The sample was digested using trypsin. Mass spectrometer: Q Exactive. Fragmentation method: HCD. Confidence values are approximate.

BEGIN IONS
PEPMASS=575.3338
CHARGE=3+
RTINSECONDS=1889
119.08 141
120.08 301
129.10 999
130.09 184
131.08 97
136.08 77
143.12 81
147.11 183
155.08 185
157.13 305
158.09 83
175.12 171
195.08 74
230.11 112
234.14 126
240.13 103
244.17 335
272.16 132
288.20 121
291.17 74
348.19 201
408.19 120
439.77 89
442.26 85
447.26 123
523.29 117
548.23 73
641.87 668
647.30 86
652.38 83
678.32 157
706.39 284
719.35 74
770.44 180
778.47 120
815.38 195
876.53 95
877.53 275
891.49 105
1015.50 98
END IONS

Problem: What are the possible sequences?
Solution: {"ALKEPARPMVAIVGGSK": 0.99}

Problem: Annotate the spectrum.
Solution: [(129.10, "y(1)-H2O"), (641.87, "y(13)++"), (157.13, "a(2)"), (706.39, "y(14)++"), (348.19, "y(4)"), (130.09, "y(1)-NH3"), (147.11, "y(1)"), (770.44, "y(15)++"), (272.16, "y(6)-NH3++"), (234.14, "y(2)"), (447.26, "y(5)"), (442.26, "b(4)"), (291.17, "y(3)")]

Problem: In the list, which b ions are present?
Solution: b4.

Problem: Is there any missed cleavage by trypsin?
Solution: 1 (after K3).